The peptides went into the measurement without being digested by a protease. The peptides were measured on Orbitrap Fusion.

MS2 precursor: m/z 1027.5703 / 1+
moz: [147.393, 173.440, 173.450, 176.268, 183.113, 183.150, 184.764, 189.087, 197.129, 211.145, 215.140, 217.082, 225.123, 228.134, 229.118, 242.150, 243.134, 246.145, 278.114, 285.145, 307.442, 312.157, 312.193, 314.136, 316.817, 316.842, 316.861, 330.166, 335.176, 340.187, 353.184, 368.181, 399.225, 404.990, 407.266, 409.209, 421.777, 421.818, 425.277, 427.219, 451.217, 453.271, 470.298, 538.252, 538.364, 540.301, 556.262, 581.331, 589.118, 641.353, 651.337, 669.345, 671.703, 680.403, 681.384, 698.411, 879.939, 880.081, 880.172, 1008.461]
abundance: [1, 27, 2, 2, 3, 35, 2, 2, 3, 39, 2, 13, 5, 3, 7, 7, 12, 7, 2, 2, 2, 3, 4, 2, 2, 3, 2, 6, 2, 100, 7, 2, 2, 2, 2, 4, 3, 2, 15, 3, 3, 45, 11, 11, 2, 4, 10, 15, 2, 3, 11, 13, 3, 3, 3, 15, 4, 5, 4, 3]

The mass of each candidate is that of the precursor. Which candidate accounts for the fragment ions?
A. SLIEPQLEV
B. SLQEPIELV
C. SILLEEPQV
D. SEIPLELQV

SEIPLELQV, candidate D.

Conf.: almost certain
Fragment assignments: 189.087 = a2 | 217.082 = b2 | 228.134 = y2-H2O | 246.145 = y2 | 330.166 = b3 | 399.225 = a4 | 409.209 = b4-H2O | 427.219 = b4 | 540.301 = b5 | 641.353 = a6 | 651.337 = b6-H2O | 669.345 = b6 | 680.403 = y6-H2O | 681.384 = y6-NH3 | 698.411 = y6